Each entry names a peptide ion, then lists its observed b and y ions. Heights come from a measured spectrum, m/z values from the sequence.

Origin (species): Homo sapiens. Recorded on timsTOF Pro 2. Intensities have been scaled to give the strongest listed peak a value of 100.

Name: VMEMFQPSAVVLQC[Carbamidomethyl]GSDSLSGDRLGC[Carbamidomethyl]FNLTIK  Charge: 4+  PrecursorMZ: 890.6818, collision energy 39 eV
BEGIN PEAKS
360.159 [58] "b_3"
361.245 [96] "y_3"
491.199 [33] "b_4"
638.268 [47] "b_5"
697.366 [50] "y_12++"
740.882 [42] "y_13++"
766.326 [44] "b_6"
840.941 [78] "y_15++"
898.454 [100] "y_16++"
941.970 [72] "y_17++"
952.492 [5] "y_8"
970.481 [66] "y_18++"
1021.448 [46] "b_9"
1050.496 [52] "y_19++"
1114.525 [58] "y_20++"
1120.517 [46] "b_10"
1171.067 [55] "y_21++"
1219.585 [24] "b_11"
1220.602 [84] "y_22++"
1270.136 [31] "y_23++"
1332.669 [36] "b_12"
END PEAKS

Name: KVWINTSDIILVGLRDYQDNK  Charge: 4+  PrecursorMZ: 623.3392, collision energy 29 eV
BEGIN PEAKS
261.156 [52] "y_2"
376.183 [53] "y_3"
414.250 [31] "b_3"
527.334 [100] "b_4"
529.287 [52] "b_9++"
554.773 [75] "y_9++"
585.830 [60] "b_10++"
604.307 [74] "y_10++"
641.377 [39] "b_5"
642.372 [63] "b_11++"
660.849 [100] "y_11++"
667.305 [43] "y_5"
691.906 [56] "b_12++"
717.391 [90] "y_12++"
742.425 [41] "b_6"
773.933 [69] "y_13++"
782.332 [51] "y_6"
829.457 [49] "b_7"
831.446 [50] "y_14++"
874.963 [55] "y_15++"
925.486 [36] "y_16++"
944.484 [33] "b_8"
1057.568 [48] "b_9"
1170.652 [42] "b_10"
1207.607 [53] "y_10"
1283.736 [28] "b_11"
END PEAKS

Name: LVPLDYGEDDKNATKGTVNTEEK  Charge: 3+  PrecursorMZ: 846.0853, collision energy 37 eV
BEGIN PEAKS
276.155 [67] "y_2"
825.402 [51] "y_15++"
830.415 [64] "b_15++"
877.426 [75] "y_8"
889.924 [90] "y_16++"
918.435 [100] "y_17++"
999.966 [86] "y_18++"
1005.521 [73] "y_9"
1057.480 [59] "y_19++"
1162.548 [86] "y_21++"
1291.649 [51] "y_12"
END PEAKS

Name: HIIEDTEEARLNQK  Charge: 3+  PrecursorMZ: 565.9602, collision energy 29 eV
BEGIN PEAKS
251.150 [48] "b_2"
502.298 [82] "y_4"
544.788 [100] "y_9++"
597.791 [64] "b_10++"
602.302 [84] "y_10++"
608.304 [75] "b_5"
658.399 [61] "y_5"
666.823 [98] "y_11++"
709.352 [43] "b_6"
723.365 [73] "y_12++"
729.437 [73] "y_6"
779.907 [58] "y_13++"
858.479 [25] "y_7"
END PEAKS

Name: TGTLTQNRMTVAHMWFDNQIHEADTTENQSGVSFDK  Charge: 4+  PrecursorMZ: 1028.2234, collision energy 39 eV
BEGIN PEAKS
496.240 [47] "y_4"
706.359 [55] "b_13++"
739.362 [54] "y_7"
771.879 [7] "b_14++"
814.358 [100] "y_15++"
1052.988 [69] "b_18++"
1284.567 [52] "y_22++"
END PEAKS

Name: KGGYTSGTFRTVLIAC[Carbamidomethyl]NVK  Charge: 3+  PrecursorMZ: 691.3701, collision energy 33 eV
BEGIN PEAKS
243.145 [69] "b_3"
406.208 [50] "b_4"
520.255 [72] "y_4"
528.267 [79] "b_10++"
591.292 [21] "y_5"
628.325 [100] "b_12++"
660.876 [64] "y_11++"
684.867 [58] "b_13++"
704.376 [73] "y_6"
711.400 [64] "y_12++"
741.409 [82] "b_14++"
752.357 [42] "b_8"
776.928 [65] "b_15++"
783.427 [60] "y_14++"
817.460 [65] "y_7"
833.951 [38] "y_15++"
856.943 [44] "b_16++"
899.426 [72] "b_9"
913.965 [56] "b_17++"
915.483 [41] "y_16++"
943.993 [38] "y_17++"
972.504 [56] "y_18++"
1055.527 [33] "b_10"
1320.746 [24] "y_11"
END PEAKS